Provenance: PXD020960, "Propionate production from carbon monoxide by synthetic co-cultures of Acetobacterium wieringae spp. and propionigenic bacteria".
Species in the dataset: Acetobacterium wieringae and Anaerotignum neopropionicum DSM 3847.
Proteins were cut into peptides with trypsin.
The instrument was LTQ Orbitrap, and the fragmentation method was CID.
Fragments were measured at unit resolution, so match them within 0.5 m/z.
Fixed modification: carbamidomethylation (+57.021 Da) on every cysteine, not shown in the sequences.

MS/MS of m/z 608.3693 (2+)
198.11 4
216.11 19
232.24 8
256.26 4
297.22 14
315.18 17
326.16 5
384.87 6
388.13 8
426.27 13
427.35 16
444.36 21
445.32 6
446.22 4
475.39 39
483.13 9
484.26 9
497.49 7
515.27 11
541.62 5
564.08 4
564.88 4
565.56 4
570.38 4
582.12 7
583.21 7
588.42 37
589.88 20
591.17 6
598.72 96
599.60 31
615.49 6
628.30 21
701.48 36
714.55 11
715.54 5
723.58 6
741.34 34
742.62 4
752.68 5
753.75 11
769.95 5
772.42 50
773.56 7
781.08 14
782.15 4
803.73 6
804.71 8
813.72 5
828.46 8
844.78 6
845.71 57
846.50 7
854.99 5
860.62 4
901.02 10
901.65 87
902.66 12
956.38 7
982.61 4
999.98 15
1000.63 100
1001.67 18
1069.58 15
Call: SKVEAILSQLK
Assignment confidence: almost certain, 99%
PTMs: none; Chemical formula: C54H98N14O17; Mass error: +0.5 ppm; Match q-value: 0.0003; Source protein: R-phenyllactate dehydratase beta subunit (fldC, A0A136WEH2); Position in protein: 2-12; Organism: Anaerotignum neopropionicum; Residues the ladder does not order: S1-K2
Annotation: b2-H2O = 198.11, b2 = 216.11, b3-H2O = 297.22, b3 = 315.18, y3 = 388.13, b4-H2O = 426.27, b4-NH3 = 427.35, b4 = 444.36, b4 isotope = 445.32, y4 = 475.39, b5 = 515.27, y5-H2O = 570.38, y5 = 588.42, b6 = 628.30, y6 = 701.48, b7 = 741.34, y7 = 772.42, y7 isotope = 773.56, b8 = 828.46, y8 = 901.65, y8 isotope = 902.66, b9 = 956.38, y9-H2O = 982.61, y9 = 1000.63, y9 isotope = 1001.67, b10 = 1069.58